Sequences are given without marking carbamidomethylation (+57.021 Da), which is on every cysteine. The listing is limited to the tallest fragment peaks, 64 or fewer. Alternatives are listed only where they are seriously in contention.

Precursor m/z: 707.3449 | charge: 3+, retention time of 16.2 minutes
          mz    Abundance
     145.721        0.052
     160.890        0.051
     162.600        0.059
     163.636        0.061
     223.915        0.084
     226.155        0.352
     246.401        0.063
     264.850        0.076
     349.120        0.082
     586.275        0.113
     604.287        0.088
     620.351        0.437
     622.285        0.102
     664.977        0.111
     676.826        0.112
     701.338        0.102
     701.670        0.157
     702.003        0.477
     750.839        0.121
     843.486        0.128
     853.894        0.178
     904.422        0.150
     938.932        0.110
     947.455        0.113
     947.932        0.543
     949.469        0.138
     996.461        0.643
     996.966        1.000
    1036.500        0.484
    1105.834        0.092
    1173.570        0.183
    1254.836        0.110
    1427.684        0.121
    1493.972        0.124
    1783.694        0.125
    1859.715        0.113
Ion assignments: 620.35 -> y5+, 949.47 -> y8+, 1036.50 -> y9+, 1173.57 -> y10+, 853.89 -> y15++, 904.42 -> y16++, 947.93 -> y17++, 996.46 -> y18++, 226.16 -> b2+, 947.46 -> b9+, 586.28 -> b11++, 750.84 -> b14++, 938.93 -> b17++, 701.34 -> precursor-H2O+++, 701.67 -> precursor-NH3+++, 996.97 -> y18++ iso1
Candidates:
* KPSTSGQNFHSDVDYRGPK (prob. 0.99)
Mods: none | Formula: C91H138N28O31 | Precursor mass error: +2.2 ppm | Bonds covered: 9 of 18 | From protein: OTU domain-containing protein 4 (OTUD4, Q01804) | Species: Homo sapiens | Precursor neutral mass: 2119.013 Da

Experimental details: The sample under study is from Homo sapiens. The sample: strain: A549; material: cells; treatment: TNF-alpha; extract: FLAG-TNF receptor complex pull-down, in-gel digestion; method: SILAC labelling; fraction: 2. Proteolytic enzyme: trypsin. These are HCD spectra.